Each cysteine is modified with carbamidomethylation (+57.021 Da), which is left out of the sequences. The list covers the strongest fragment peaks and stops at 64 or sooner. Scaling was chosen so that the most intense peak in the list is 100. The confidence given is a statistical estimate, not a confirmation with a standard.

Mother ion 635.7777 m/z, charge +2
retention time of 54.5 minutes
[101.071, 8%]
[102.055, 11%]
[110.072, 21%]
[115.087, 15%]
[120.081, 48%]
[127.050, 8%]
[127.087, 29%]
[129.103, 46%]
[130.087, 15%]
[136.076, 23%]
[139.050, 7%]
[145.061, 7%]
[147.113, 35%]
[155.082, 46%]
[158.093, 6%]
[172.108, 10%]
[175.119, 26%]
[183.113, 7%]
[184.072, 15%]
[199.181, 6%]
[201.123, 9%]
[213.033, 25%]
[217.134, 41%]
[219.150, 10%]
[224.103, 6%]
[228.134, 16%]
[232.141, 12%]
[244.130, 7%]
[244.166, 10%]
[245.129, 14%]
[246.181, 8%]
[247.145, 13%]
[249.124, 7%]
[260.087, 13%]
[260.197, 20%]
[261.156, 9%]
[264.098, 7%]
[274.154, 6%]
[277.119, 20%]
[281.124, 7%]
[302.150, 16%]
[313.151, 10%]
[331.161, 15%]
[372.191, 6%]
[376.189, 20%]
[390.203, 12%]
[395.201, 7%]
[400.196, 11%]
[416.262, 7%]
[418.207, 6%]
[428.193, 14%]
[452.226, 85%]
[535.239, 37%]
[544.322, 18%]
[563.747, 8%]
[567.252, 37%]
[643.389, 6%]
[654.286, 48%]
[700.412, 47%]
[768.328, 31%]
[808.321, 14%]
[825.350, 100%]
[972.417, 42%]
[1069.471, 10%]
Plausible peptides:
1. GSGPFGNSN[Deamidated]GYGR, 0.99
Elemental formula: C53H75N17O20
Monoisotopic mass: 1269.5374 Da
Cleavages seen: 11 of 12
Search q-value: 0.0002
Protein's organism: Caenorhabditis elegans
Residues whose order the peaks leave open: G1-S2
Fragment annotation:
| m/z | ion |
|---|---|
| 825.350 | y8 |
| 452.226 | y4 |
| 120.081 | Imm-F |
| 654.286 | y6 |
| 155.082 | GP internal |
| 972.417 | y9 |
| 217.134 | PF-CO internal |
| 567.252 | y5 |
| 535.239 | y10++ |
| 768.328 | y7 |
| 127.087 | GP-CO internal |
| 175.119 | y1 |
| 136.076 | Imm-Y |
| 302.150 | GPF internal |
| 184.072 | b3-H2O |
| 428.193 | b5-H2O |
| 808.321 | y8-NH3 |
| 245.129 | PF internal |
| 260.087 | SN[Deamidated]G internal |
| 232.141 | y2 |
| 1069.471 | y10 |
| 127.050 | b2-H2O |
| 563.747 | y11++ |
| 281.124 | b4-H2O |
| 395.201 | y3 |
| 145.061 | b2 |
| 158.093 | y1-NH3 |

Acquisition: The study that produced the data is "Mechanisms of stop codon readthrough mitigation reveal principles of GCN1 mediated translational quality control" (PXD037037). Organisms in this study: Caenorhabditis elegans and Homo sapiens. Enzyme used for proteolysis: trypsin. The instrument was Q Exactive HF, and the fragmentation method was HCD.